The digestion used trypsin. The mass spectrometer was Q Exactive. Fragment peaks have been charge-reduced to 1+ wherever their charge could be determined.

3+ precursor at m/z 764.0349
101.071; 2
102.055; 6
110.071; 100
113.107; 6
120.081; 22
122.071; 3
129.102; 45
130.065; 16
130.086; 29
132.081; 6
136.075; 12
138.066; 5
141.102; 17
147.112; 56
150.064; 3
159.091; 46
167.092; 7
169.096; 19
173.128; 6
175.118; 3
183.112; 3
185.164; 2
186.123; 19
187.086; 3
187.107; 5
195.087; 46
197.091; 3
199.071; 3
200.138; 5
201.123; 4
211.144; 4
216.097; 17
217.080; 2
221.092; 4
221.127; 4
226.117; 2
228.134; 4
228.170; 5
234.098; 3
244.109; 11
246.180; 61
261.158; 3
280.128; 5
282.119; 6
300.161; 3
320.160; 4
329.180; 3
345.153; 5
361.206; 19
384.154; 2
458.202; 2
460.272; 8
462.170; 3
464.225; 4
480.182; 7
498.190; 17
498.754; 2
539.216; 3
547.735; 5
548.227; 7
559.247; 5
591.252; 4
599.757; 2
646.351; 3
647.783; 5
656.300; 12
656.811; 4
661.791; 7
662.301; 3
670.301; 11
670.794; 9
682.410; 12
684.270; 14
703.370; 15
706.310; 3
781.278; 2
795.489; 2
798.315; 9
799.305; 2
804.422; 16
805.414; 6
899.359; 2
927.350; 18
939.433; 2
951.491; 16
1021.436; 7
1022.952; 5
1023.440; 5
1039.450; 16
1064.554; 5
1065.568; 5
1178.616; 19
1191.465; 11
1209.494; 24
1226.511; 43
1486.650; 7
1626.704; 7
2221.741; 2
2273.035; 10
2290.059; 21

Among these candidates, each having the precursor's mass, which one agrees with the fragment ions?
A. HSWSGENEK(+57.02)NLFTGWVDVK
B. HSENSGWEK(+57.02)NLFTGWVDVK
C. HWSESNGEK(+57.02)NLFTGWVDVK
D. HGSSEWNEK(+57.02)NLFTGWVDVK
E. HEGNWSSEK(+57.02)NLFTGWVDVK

The answer is D.

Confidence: high, 90%
Explained peaks:
imm E: 102.055
imm H: 110.071
imm F: 120.081
y1-H2O: 129.102
y1-NH3: 130.086
y1: 147.112
imm W: 159.091
a2: 167.092
b2: 195.087
int. SE-H2O: 199.071
int. NL-CO: 200.138
int. SE: 217.080
int. NL: 228.134
y2-H2O: 228.170
int. GW: 244.109
y2: 246.180
int. LF: 261.158
b3: 282.119
int. TGW: 345.153
y3: 361.206
int. GWVD: 458.202
y4: 460.272
b5-H2O: 480.182
b5: 498.190
b9-H2O(2+): 547.735
b9-NH3(2+): 548.227
y5: 646.351
b11-NH3(2+): 661.791
b11(2+): 670.301
b6: 684.270
y6: 703.370
b7-NH3: 781.278
b7: 798.315
y7: 804.422
a8: 899.359
b8: 927.350
y8: 951.491
b17(2+): 1022.952
y10: 1178.616
b10-NH3: 1209.494
b10: 1226.511
b12: 1486.650
b14-H2O: 1626.704